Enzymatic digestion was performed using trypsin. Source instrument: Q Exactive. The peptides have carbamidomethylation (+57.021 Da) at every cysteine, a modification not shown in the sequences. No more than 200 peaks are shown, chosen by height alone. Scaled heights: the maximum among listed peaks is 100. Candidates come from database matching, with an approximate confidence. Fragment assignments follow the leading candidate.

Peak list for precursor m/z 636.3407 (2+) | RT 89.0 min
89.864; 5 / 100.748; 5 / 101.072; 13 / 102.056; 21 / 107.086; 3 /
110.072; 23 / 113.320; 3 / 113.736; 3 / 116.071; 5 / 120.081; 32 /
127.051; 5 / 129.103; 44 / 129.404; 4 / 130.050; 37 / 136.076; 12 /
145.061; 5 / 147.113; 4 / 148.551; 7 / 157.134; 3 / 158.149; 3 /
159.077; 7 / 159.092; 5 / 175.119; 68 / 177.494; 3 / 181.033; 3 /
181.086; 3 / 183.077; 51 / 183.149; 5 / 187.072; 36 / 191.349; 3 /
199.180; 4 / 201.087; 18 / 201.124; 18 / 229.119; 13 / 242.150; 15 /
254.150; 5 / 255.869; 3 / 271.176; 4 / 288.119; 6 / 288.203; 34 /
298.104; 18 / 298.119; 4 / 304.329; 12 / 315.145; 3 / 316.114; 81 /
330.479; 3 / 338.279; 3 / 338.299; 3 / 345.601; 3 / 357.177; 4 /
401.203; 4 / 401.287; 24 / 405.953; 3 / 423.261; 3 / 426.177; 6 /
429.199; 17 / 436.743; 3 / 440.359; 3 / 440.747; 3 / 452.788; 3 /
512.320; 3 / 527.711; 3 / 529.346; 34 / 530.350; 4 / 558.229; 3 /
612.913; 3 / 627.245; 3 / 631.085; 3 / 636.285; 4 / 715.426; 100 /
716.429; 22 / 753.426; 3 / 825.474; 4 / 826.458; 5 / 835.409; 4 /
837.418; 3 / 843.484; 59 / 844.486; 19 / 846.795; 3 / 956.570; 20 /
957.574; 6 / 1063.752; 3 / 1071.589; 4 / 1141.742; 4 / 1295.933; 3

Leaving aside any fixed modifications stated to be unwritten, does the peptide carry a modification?
Yes (acetylation on the N-terminus).

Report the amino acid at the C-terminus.
R, arginine.

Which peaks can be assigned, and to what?
ion	m/z
y5	715.426
b3	316.114
y1	175.119
y6	843.484
b2-H2O	183.077
b1	130.050
int(AD)	187.072
y4	529.346
y2	288.203
y3	401.287
y5 M+1	716.429
a1	102.056
y7	956.570
y6 M+1	844.486
b2	201.087
b3-H2O	298.104
int(DL-CO)	201.124
b4	429.199
int(LQ)	242.150
Q immonium	101.072
int(DL)	229.119
int(AD-CO)	159.077
a3	288.119
y7 M+1	957.574
y6-NH3	826.458
W immonium	159.092
y4 M+1	530.350
y8	1071.589
a4	401.203
y2-NH3	271.176
int(DLQ)	357.177
int(QW)	315.145
y4-NH3	512.320

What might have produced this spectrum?
  [Acetyl]-SADLQWQILR: 99%

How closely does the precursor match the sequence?
Referenced to the computed m/z of 636.3408, the error is -0.1 ppm.

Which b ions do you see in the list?
b1, b2, b3 and b4.